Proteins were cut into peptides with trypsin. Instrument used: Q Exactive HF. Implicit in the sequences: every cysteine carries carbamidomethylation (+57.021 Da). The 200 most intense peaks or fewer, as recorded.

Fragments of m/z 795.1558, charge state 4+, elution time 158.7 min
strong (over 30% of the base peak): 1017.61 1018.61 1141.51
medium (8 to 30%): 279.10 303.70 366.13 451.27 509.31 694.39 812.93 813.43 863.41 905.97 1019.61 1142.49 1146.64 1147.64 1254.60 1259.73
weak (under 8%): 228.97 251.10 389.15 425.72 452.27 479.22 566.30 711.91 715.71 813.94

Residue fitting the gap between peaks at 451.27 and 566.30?
The difference is 115.03, which corresponds to aspartate (D), residue mass 115.03.

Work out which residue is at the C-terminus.
R (arginine).

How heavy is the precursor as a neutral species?
Multiplying (m/z − 1.00728) by 4 gives a neutral mass of 3176.594 Da.

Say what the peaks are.
451.27  y3
566.30  y4
694.39  y5
1017.61  y8
509.31  y8^2
1146.64  y9
1259.73  y10
711.91  y11^2
812.93  y13^2
905.97  y14^2
863.41  b7
1141.51  b9
1254.60  b10
251.10  DY-28 internal
279.10  DY internal
366.13  SDY internal
389.15  WSD internal
813.43  y13^2 13C
813.94  y13^2 13C2
1018.61  y8 13C
1019.61  y8 13C2
1147.64  y9 13C

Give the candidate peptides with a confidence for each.
LKDLDYDYDILWSDYLEPLLKDYLR
Confidence: secure

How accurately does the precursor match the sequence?
With a calculated m/z of 795.1562, the error comes to -0.5 ppm.

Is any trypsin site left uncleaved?
2: after K2 and K21.

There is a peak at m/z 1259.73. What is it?
It is y10 at m/z 1259.73: the last 10 residues (LEPLLKDYLR), charge 1+.